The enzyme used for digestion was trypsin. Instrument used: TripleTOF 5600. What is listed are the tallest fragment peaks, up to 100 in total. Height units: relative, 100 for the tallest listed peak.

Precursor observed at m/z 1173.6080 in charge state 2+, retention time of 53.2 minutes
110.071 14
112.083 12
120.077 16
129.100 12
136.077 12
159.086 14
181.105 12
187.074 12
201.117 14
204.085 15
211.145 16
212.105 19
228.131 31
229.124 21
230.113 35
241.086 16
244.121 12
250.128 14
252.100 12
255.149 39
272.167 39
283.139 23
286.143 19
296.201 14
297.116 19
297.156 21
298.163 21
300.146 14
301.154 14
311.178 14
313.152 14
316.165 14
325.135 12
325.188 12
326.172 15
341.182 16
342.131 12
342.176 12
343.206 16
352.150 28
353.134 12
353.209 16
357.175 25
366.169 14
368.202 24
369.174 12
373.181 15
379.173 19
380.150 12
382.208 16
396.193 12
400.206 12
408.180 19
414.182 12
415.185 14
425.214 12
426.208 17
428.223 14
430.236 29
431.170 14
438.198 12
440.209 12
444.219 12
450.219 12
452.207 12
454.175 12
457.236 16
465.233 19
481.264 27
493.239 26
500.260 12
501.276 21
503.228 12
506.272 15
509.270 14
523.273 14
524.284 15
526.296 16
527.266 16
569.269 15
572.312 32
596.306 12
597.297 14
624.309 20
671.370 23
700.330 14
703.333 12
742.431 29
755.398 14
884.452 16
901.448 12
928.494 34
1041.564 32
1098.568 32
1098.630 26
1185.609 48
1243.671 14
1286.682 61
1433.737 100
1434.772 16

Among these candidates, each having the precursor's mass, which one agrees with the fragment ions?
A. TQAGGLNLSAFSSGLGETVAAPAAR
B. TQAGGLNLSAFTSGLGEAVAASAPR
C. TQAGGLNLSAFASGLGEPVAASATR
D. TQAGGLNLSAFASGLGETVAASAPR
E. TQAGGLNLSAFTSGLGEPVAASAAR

Best fit: B
Ion matches (b and y): 5 for A, 15 for B, 5 for C, 11 for D and 9 for E.

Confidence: near certain
Assignments: [(1433.737, "y15"), (1286.682, "y14"), (1185.609, "y13"), (255.149, "y2-NH3"), (272.167, "y2"), (230.113, "b2"), (928.494, "y10"), (1041.564, "y11"), (572.312, "y6"), (228.131, "internal GGL"), (742.431, "y8"), (430.236, "y4"), (357.175, "internal GLGE"), (283.139, "b3-H2O"), (671.370, "y7"), (501.276, "y5"), (624.309, "b7-H2O"), (212.105, "b2-H2O"), (343.206, "y3"), (301.154, "b3"), (755.398, "b8"), (901.448, "y19-NH3(2+)"), (342.176, "internal GGLN")]